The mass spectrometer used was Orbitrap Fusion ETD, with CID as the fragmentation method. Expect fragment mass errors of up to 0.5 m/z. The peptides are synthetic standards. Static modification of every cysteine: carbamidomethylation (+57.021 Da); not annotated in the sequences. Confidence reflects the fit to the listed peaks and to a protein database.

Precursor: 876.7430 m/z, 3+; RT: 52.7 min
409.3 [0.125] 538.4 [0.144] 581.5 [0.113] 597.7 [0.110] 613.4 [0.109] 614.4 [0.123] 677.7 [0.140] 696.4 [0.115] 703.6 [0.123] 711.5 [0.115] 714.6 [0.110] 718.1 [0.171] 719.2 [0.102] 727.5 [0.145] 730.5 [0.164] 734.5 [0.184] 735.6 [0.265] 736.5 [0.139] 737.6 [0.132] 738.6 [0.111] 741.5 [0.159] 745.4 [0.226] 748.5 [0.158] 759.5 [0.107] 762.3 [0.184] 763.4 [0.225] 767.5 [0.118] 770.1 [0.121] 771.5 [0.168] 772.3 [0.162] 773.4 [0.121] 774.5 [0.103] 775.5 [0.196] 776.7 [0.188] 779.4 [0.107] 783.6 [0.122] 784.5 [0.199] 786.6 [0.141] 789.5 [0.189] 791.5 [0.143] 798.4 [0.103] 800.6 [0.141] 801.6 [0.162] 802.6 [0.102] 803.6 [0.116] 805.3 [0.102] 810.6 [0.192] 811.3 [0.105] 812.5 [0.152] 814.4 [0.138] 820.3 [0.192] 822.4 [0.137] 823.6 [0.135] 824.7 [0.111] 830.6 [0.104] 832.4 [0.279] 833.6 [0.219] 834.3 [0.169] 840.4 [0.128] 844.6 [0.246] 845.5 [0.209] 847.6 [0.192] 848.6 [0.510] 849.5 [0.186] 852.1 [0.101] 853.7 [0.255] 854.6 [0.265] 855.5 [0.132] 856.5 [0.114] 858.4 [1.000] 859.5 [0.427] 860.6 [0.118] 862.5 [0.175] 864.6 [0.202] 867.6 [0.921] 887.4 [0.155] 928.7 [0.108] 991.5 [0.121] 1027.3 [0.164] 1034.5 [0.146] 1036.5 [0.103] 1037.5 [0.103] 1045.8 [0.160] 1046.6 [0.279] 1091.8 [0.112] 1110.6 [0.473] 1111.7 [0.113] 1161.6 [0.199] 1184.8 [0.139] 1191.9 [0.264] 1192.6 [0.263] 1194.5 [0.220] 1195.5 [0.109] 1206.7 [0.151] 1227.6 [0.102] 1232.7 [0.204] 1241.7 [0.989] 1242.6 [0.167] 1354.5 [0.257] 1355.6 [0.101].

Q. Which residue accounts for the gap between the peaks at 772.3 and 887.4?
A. Measured gap 115.1 versus residue mass 115.0: a match to aspartate (D).

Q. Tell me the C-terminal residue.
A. Residue: lysine (K).

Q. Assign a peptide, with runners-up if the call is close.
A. SVHAYILVYDICCFDSFEYVK (99%)

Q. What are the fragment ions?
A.
409.3 y_3
772.3 y_6
887.4 y_7
1034.5 y_8
1194.5 y_9
1354.5 y_10
734.5 y_11++
784.5 b_7
1046.6 b_9
1161.6 b_10
581.5 b_10++
718.1 b_12++
1110.6 b_18++
1241.7 b_20++
1195.5 y_9 isotope
1355.6 y_10 isotope

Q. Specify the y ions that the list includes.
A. y3, y6, y7, y8, y9, y10 and y11.

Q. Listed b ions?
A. b7, b9, b10, b12, b18 and b20.

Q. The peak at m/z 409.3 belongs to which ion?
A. m/z 409.3 is labelled y_3, which refers to the last 3 residues (YVK), charge 1+.